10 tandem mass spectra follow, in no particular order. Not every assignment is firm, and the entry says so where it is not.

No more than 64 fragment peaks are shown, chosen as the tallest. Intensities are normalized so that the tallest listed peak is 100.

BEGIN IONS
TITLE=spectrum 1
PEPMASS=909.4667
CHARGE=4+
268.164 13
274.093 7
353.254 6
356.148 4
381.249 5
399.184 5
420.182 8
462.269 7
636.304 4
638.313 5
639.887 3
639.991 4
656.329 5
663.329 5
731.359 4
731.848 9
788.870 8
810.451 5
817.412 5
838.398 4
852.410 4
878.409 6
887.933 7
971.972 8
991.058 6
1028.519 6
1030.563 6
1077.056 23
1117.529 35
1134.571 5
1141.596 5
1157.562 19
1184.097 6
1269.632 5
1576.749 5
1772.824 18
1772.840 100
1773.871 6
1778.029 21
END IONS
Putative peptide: VYKAPEEPNIQVNPLGIPVN(deam)SKEPEEVATC(cam)VGR (high)
Chemical formula: C159H256N42O53S
Mass error: +0.8 ppm
Explained peaks: internal PLG (268.164), internal PEE (356.148), internal PLGI (381.249), b4 (462.269), internal PVN(deam)SKE (656.329), y6 (663.329), y13 2+ (731.359), y14 2+ (788.870), b7 (817.412), y15 2+ (838.398), y16-NH3 2+ (878.409), y18 2+ (971.972), b9 (1028.519), y20 2+ (1077.056), y10 (1117.529), b10 (1141.596), b11 (1269.632), y14 (1576.749), y16 (1772.840)

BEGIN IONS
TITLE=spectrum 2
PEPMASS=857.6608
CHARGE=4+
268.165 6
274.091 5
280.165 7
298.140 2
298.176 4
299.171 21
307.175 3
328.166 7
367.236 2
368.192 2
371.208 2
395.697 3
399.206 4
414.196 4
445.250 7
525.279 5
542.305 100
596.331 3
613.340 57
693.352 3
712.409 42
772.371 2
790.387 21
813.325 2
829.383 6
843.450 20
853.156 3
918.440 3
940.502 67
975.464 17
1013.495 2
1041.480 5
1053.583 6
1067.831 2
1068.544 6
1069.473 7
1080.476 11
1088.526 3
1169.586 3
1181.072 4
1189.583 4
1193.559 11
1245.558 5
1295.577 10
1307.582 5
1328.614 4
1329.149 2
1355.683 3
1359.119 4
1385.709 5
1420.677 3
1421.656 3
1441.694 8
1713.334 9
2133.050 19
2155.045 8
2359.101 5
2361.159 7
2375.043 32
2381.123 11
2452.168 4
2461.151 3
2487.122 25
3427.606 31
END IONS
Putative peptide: VQALNDMGFAPEPAVVMGHSGEDLPMVAPGNVR with a sodium ion in place of a proton (+21.982 Da); the site is not settled (low)
Explained peaks: internal PAV (268.165), b3 (299.171), y6 2+ (307.175), internal PMV (328.166), internal PGNV (368.192), y3-NH3 (371.208), internal PMVA (399.206), internal ALND (414.196), y4 (445.250), y5-NH3 (525.279), y5 (542.305), y6 (613.340), y7 (712.409), b7 (772.371), b8 (829.383), y8 (843.450), parent-H2O 4+ (853.156), y9 (940.502), y10 (1053.583), b12 (1295.577), y26 2+ (1328.614), y14 (1441.694), y21 (2133.050), b23 (2375.043), y23 (2381.123), y24 (2452.168), parent (3427.606)

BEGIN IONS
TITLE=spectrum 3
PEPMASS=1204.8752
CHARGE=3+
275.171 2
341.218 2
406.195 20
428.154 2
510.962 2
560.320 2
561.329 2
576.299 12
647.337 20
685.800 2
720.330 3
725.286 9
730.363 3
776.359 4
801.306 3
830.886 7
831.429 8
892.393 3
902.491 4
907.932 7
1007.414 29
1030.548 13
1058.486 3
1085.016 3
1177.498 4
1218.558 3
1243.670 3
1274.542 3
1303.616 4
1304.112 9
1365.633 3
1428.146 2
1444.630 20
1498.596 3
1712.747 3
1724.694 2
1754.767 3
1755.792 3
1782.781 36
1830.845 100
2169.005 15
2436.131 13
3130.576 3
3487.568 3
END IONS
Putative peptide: no peptide assigned

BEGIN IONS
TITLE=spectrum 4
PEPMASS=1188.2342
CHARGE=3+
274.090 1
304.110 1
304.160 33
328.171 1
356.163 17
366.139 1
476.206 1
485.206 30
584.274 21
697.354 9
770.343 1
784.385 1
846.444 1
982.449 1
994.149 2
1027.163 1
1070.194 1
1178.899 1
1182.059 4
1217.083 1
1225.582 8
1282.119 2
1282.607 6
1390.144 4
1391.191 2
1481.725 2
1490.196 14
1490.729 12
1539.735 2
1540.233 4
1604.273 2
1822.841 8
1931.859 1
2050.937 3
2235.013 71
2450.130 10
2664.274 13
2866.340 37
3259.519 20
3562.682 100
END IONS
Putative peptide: C(pyrocam)IVEVISDTLSKPSPMPVSQEC(cam)FETLRGDER (moderate)
Explained peaks: y2 (304.160), a3 (328.171), b3 (356.163), y4 (476.206), b4 (485.206), b5 (584.274), b6 (697.354), y12 2+ (770.343), b7 (784.385), y7 (846.444), b9-H2O (982.449), y20 2+ (1182.059), y21-NH3 2+ (1217.083), y21 2+ (1225.582), y22 2+ (1282.119), y10 (1282.607), y24 2+ (1390.144), y26-NH3 2+ (1481.725), y26 2+ (1490.196), y27 2+ (1539.735), y27 2+ isotope (1540.233), y28 2+ (1604.273), y15 (1822.841), y17 (2050.937), y19 (2235.013), y21 (2450.130), y23 (2664.274), y25 (2866.340), b29 (3259.519), parent (3562.682)

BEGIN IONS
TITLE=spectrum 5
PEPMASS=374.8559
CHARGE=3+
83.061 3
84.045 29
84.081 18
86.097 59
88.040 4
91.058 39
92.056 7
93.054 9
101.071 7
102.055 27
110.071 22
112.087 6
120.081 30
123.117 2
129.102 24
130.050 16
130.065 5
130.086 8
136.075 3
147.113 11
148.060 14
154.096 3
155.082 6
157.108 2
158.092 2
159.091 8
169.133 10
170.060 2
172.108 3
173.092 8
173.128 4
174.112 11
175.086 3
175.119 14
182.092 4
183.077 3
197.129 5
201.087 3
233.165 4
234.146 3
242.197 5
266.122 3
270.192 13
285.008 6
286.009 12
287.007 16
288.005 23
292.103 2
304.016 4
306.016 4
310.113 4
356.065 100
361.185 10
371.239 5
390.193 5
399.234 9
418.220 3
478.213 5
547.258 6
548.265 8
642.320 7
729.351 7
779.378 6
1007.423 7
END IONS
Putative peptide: RLEAGDHPVE (moderate)
Explained peaks: imm(E-H2O) (84.045), imm(L/I) (86.097), imm(D) (88.040), imm(E) (102.055), imm(H) (110.071), imm(R-NH3) (112.087), y1-H2O (130.050), y1 (148.060), a2 (242.197), b2 (270.192), internal GDH (310.113), a3 (371.239), b7 2+ (390.193), b3 (399.234), b6 (642.320), b7 (779.378)

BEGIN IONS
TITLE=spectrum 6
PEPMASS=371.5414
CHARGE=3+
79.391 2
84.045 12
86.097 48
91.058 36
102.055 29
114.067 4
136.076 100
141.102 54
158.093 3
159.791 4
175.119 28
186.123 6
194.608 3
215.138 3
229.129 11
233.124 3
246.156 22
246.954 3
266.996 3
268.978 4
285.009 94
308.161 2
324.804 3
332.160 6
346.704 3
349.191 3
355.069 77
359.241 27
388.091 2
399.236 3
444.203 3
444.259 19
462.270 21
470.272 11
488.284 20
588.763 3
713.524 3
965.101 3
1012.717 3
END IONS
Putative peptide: (cam)-KYLYEIAR (low); K(cam)YLYEIAR (low)
The doubt is over which residue is modified.
Explained peaks (first sequence): imm(E-H2O) (84.045), imm(L/I) (86.097), imm(E) (102.055), imm(Y) (136.076), y1-NH3 (158.093), y1 (175.119), b1 (186.123), y2-NH3 (229.129), y2 (246.156), b2-NH3 (332.160), b2 (349.191), y3 (359.241), b3-H2O (444.259), b3 (462.270), y4-H2O (470.272), y4 (488.284)

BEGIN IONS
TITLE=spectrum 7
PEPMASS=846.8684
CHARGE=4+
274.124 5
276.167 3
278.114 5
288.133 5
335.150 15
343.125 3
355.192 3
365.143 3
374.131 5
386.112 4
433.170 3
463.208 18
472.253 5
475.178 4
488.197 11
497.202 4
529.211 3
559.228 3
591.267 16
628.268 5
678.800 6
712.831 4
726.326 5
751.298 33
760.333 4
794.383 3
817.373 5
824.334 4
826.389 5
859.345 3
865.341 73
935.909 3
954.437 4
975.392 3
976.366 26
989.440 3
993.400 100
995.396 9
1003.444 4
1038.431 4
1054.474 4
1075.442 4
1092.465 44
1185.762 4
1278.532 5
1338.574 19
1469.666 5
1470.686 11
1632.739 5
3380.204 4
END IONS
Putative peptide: LSSQC(cam)LHQN(deam)GETLYNSGDTWVQNC(cam)QQC(cam)R (high)
Chemical formula: C137H210N44O51S3
Mass error: +2.7 ppm
Explained peaks: internal C(cam)L (274.124), internal YN (278.114), internal TW (288.133), y2 (335.150), internal YNS (365.143), internal NSGD (374.131), y6 2+ (433.170), y3 (463.208), y7 2+ (497.202), b5-NH3 (559.228), y4 (591.267), b11 2+ (628.268), b12 2+ (678.800), b13-H2O 2+ (726.326), y5 (751.298), b7 (826.389), y6 (865.341), b8 (954.437), y7-NH3 (976.366), y7 (993.400), b18 2+ (1003.444), y8-NH3 (1075.442), y8 (1092.465), y9 (1278.532), b12-H2O (1338.574), b13 (1469.666), b14 (1632.739)

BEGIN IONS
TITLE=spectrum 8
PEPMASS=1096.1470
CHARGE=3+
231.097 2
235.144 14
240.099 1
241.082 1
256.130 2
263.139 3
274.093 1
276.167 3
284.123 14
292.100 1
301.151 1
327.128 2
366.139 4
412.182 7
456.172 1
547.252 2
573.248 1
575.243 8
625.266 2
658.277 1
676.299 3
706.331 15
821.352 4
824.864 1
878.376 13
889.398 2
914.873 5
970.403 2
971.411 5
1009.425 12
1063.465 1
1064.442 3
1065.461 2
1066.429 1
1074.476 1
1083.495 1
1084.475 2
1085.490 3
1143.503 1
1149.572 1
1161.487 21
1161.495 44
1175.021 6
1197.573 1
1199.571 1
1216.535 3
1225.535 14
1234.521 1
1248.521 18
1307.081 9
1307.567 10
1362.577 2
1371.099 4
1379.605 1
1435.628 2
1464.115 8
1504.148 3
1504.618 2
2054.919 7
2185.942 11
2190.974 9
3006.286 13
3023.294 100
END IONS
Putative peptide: VYPGEQYTYMLLATEEQSPGEGDGNC(cam)VTR + a sodium ion in place of a proton (+21.982 Da) (site open) (high)
Explained peaks: a2 (235.144), b2 (263.139), y2 (276.167), internal PGE (284.123), internal PGEQ (412.182), internal PGEGD (456.172), internal PGEQY (575.243), internal PGEQYT (676.299), y6 (706.331), y7 (821.352), y8 (878.376), y17 2+ (914.873), y18 2+ (971.411), y10 (1064.442), b9-H2O (1083.495), b9-NH3 (1084.475), y11-H2O (1143.503), y11 (1161.495), y21 2+ (1175.021), y22-H2O 2+ (1216.535), y22 2+ (1225.535), y12 (1248.521), y23 2+ (1307.081), y24-NH3 2+ (1362.577), y24 2+ (1371.099), y25 2+ (1435.628), y26 2+ (1464.115), y27-NH3 2+ (1504.148), y19 (2054.919), y20 (2185.942), y27-H2O (3006.286)

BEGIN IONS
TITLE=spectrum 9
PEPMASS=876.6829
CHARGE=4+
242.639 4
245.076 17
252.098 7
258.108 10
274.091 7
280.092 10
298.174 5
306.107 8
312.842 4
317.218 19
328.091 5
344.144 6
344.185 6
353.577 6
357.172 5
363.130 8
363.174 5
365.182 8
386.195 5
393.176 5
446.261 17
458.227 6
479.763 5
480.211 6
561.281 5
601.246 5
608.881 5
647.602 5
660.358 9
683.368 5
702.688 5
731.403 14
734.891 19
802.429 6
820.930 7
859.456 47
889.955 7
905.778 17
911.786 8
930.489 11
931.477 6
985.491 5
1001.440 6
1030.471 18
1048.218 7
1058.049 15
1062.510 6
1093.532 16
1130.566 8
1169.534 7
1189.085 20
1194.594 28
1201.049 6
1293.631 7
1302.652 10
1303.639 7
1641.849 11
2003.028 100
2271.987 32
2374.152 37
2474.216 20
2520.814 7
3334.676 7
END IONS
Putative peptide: W(diox)SGPLSLQEVDEQPQHPLHVTYAGAAVDELGK (high)
Chemical formula: C155H235N41O52
Mass error: +0.6 ppm
Explained peaks: internal DE (245.076), internal QE (258.108), internal PLS (298.174), b2 (306.107), y3 (317.218), internal EVD (344.144), b3 (363.130), internal PQH (363.174), internal TYAG (393.176), y4 (446.261), y5 (561.281), y6 (660.358), y7 (731.403), y8 (802.429), y16 2+ (820.930), y9 (859.456), y10 (930.489), b9 (1030.471), y11 (1093.532), y21 2+ (1130.566), y12 (1194.594), y24-NH3 2+ (1293.631), y19 (2003.028), y23 (2474.216)

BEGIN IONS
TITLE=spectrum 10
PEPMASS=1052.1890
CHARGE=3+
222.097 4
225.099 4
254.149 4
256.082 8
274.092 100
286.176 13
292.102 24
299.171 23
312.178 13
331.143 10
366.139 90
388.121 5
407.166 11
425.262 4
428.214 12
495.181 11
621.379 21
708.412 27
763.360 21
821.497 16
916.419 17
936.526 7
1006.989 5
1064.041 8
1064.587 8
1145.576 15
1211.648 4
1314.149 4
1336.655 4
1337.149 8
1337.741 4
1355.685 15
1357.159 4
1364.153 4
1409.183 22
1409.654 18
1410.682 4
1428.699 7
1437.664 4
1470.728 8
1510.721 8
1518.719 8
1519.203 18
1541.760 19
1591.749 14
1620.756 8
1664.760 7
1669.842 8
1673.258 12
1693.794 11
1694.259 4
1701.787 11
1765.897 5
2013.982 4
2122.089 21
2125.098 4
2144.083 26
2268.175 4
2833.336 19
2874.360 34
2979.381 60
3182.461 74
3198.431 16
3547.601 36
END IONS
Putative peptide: (cam)-LQETSNWLLSQQQADGSFQDLSPVIHR (moderate)
Explained peaks: b2 (299.171), y2 (312.178), y3 (425.262), b3 (428.214), y5 (621.379), y6 (708.412), y7 (821.497), b7 (916.419), y8 (936.526), y18 2+ (1006.989), y9 (1064.587), y10 (1211.648), y12 (1355.685), y24 2+ (1364.153), y25 2+ (1428.699), y13 (1470.728), y14 (1541.760), y15 (1669.842)

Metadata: The sample under study is from Homo sapiens. The protease used was trypsin. MS instrument: Q Exactive. Processing: isotope clusters collapsed and converted to charge 1; other peaks left as measured.